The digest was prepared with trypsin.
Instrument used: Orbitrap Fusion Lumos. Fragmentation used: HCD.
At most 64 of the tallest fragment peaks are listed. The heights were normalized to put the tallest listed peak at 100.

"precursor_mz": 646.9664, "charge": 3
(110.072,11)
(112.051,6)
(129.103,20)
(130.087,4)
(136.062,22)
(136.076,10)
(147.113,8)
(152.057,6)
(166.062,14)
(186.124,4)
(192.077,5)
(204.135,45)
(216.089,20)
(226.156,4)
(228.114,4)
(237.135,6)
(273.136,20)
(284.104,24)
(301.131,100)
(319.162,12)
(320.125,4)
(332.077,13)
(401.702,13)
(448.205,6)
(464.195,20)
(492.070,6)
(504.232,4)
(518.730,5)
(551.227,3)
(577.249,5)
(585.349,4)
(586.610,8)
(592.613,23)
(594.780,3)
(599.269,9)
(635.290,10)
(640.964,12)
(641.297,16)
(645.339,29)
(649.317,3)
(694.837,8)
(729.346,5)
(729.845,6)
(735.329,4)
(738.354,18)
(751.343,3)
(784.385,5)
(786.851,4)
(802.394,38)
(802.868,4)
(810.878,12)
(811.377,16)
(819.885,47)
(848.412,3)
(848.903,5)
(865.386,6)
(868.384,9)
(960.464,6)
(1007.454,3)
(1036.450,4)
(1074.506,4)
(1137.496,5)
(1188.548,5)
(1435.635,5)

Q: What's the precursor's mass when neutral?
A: 1937.877 Da, obtained as 3 × (m/z − 1.00728).

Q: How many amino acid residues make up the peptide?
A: The peptide has 17 residues.

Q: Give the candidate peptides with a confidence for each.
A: YHYSSLNNGTPKEEN[+0.9840]GK - 0.99

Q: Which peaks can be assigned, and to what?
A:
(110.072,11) [imm. H]
(112.051,6) [n/a]
(129.103,20) [y1-H2O]
(130.087,4) [y1-NH3]
(136.062,22) [n/a]
(136.076,10) [imm. Y]
(147.113,8) [y1]
(152.057,6) [n/a]
(166.062,14) [n/a]
(186.124,4) [y2-H2O]
(192.077,5) [n/a]
(204.135,45) [y2]
(216.089,20) [n/a]
(226.156,4) [int. PK]
(228.114,4) [n/a]
(237.135,6) [n/a]
(273.136,20) [a2]
(284.104,24) [n/a]
(301.131,100) [b2]
(319.162,12) [y3]
(320.125,4) [n/a]
(332.077,13) [n/a]
(401.702,13) [y7++]
(448.205,6) [y4]
(464.195,20) [b3]
(492.070,6) [n/a]
(504.232,4) [n/a]
(518.730,5) [b9++]
(551.227,3) [b4]
(577.249,5) [y5]
(585.349,4) [n/a]
(586.610,8) [n/a]
(592.613,23) [y16+++]
(594.780,3) [y11++]
(599.269,9) [int. PKEEN[+0.9840]]
(635.290,10) [n/a]
(640.964,12) [parent-H2O+++]
(641.297,16) [parent-NH3+++]
(645.339,29) [n/a]
(649.317,3) [n/a]
(694.837,8) [y13++]
(729.346,5) [y14-H2O++]
(729.845,6) [y14-NH3++]
(735.329,4) [n/a]
(738.354,18) [y14++]
(751.343,3) [b6]
(784.385,5) [y7-H2O]
(786.851,4) [n/a]
(802.394,38) [y7]
(802.868,4) [n/a]
(810.878,12) [n/a]
(811.377,16) [y15-NH3++]
(819.885,47) [y15++]
(848.412,3) [n/a]
(848.903,5) [n/a]
(865.386,6) [b7]
(868.384,9) [b15++]
(960.464,6) [y9]
(1007.454,3) [n/a]
(1036.450,4) [b9]
(1074.506,4) [y10]
(1137.496,5) [b10]
(1188.548,5) [y11]
(1435.635,5) [n/a]